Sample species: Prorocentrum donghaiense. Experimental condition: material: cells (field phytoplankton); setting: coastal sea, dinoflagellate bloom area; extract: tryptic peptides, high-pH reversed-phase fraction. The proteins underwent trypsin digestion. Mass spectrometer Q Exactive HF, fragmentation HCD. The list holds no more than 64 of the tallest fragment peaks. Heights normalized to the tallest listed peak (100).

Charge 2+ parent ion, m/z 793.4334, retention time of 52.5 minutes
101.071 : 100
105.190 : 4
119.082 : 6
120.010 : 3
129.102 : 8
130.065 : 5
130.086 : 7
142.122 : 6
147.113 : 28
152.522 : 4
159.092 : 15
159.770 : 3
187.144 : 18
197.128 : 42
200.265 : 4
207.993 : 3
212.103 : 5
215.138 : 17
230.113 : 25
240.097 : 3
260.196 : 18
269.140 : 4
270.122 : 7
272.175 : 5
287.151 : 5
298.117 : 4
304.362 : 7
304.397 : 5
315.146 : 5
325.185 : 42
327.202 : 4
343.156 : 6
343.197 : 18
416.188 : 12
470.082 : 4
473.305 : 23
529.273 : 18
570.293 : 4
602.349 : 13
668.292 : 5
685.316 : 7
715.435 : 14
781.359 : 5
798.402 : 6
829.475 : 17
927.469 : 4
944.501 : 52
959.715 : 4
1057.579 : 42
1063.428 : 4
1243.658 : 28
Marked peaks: 101.07 (Q immonium) | 129.10 (y_1-H2O) | 130.09 (y_1-NH3) | 147.11 (y_1) | 159.09 (W immonium) | 187.14 (a_2) | 197.13 (b_2-H2O) | 212.10 (int TQ-H2O) | 215.14 (b_2) | 230.11 (int TQ) | 260.20 (y_2) | 287.15 (int QW-CO) | 315.15 (int QW) | 325.19 (b_3-H2O) | 327.20 (int NVI) | 343.20 (b_3) | 416.19 (int TQW) | 473.31 (y_4) | 529.27 (b_4) | 602.35 (y_5) | 715.44 (y_6) | 829.48 (y_7) | 927.47 (y_8-NH3) | 944.50 (y_8) | 1057.58 (y_9) | 1243.66 (y_10)
Peptide call: LTQWIDNLENVIK - high
Formula: C72H116N18O22
Calculated mass: 1584.8512 Da
Mass error: +0.7 ppm
Explained intensity: 83%
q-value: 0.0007